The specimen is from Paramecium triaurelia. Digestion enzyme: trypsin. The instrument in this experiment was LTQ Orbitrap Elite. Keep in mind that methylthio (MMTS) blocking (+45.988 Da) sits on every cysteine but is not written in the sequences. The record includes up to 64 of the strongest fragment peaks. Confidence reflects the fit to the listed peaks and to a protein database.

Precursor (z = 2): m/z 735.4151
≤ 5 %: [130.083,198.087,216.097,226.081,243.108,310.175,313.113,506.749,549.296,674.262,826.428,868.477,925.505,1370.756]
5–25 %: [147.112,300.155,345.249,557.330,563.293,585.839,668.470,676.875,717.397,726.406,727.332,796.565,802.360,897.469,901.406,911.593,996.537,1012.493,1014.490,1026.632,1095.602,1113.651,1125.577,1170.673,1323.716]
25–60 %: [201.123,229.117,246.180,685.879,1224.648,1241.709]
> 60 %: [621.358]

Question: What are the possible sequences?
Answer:
#1 VEAGSDDKPLIVVK - near certain, 99%

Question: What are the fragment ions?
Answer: {"y1": 147.11, "internal AGS-H2O": 198.09, "a2": 201.12, "internal AGS": 216.10, "b2": 229.12, "y2": 246.18, "b3": 300.16, "y3": 345.25, "b10++": 506.75, "y10++": 557.33, "b11++": 563.29, "y11++": 585.84, "y12++": 621.36, "y6": 668.47, "b7": 674.26, "y13-H2O++": 676.88, "y13++": 685.88, "precursor-H2O++": 726.41, "y7": 796.57, "b8": 802.36, "y8": 911.59, "b10": 1012.49, "y10": 1113.65, "b11": 1125.58, "y11": 1170.67, "b12": 1224.65, "y12": 1241.71, "b13": 1323.72, "y13": 1370.76}

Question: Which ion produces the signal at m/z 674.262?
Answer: The peak at m/z 674.262 is b7: the first 7 residues (VEAGSDD), charge 1+.

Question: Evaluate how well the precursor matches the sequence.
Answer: m/z calculated: 735.4141. Resulting error: +1.3 ppm.